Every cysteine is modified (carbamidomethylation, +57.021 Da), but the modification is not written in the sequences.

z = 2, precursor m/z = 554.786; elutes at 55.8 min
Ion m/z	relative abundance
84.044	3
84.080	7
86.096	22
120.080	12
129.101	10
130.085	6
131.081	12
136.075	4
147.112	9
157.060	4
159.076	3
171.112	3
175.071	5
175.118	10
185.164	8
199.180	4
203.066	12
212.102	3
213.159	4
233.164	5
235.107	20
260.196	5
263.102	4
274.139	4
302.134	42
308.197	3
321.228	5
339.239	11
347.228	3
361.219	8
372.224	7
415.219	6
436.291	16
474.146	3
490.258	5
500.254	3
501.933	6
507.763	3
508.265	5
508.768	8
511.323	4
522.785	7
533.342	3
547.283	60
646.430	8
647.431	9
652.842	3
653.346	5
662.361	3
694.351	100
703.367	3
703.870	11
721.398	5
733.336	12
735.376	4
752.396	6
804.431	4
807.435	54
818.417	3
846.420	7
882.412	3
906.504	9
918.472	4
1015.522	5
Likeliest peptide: SDVLFGESVR
Assignment confidence: 0.99
PTMs: none
Chemical formula: C48H77N13O17
Matched intensity: 56%
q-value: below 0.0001
Protein: PROP1-like PPR domain-containing protein (KIW84_074136, A0A9D4ZY80)
Position in protein: 283-292
Neutral mass: 1107.557 Da
What each peak is: 694.351 -> y6, 547.283 -> y5, 807.435 -> y7, 302.134 -> b3, 86.096 -> Imm-L/I, 203.066 -> b2, 120.080 -> Imm-F, 175.118 -> y1, 906.504 -> y8, 361.219 -> y3, 185.164 -> int. VL-CO, 415.219 -> b4, 175.071 -> a2, 490.258 -> y4, 274.139 -> a3, 213.159 -> int. VL, 84.044 -> Imm-E-H2O

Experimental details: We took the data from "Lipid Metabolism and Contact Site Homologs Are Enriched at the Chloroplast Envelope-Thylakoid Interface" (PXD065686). Sample source (organism): Lathyrus oleraceus. Digestion was done with trypsin. Analysis was carried out on Orbitrap Eclipse.